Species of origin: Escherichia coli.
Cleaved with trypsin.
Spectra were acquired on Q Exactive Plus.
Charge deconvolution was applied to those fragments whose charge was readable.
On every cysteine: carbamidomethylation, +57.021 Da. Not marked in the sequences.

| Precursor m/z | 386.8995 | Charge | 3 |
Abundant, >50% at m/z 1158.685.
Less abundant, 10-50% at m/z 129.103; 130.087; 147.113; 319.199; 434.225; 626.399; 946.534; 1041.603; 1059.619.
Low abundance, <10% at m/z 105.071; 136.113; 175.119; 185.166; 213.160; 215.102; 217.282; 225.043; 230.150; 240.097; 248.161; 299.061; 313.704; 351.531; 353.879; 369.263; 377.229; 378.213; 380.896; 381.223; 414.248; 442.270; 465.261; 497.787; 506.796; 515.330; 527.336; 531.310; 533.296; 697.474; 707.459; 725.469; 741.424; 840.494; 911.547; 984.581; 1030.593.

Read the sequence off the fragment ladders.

Precursor (3+) at m/z 386.8995: neutral mass 1157.677 Da.

y ladder, starting at 19.018 for water plus a proton, read from the C-terminus:
y1 147.113: +128.095 = K
y2 248.161: +101.048 = T
y3 319.199: +71.038 = A
y4 434.225: +115.026 = D
y5 533.296: +99.071 = V
y? 946.534: +413.238 = residues left unassigned
y? 1059.619: +113.085 = L/I
Remainder from the last y ion to MH+: 99.06 = V

b series, read from the N-terminus, starting from a proton (1.007):
b2 213.160: +212.153 = perhaps L/I + V (order unknown)
b3 369.263: +156.103 = R
b5 626.399: +257.136 = perhaps A + W, or E + K, or R + T (order unknown)
b6 725.469: +99.070 = V
b7 840.494: +115.025 = D
The gap from the last b ion to the whole peptide (MH+, less water) is 300.18, which corresponds to residues left unassigned

Combined: VLR(257.136 Da)VDATK. These steps give only the mass of each gap. L = Leu or Ile.

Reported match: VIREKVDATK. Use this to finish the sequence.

257.136 Da is EK, whose residues add up to 257.138.
The peptide's calculated mass is 1157.677 Da.

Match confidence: near certain, 99%
Peak labels: y1 (147.113) | y2 (248.161) | y3 (319.199) | y4 (434.225) | y5 (533.296) | y8 (946.534) | y9 (1059.619) | y9(3+) (353.879) | b2 (213.160) | b3 (369.263) | b5 (626.399) | b5(2+) (313.704) | b6 (725.469) | b7 (840.494) | b9(2+) (506.796) | y1-H2O (129.103) | y1-NH3 (130.087) | y2-H2O (230.150) | y8-NH3(2+) (465.261) | y9-H2O (1041.603) | b6-H2O (707.459) | b9-H2O(2+) (497.787) | a2 (185.166) | a6 (697.474) | prec-H2O(3+) (380.896) | prec-NH3(3+) (381.223) | prec (1158.685) | int(VD) (215.102) | int(REK) (414.248)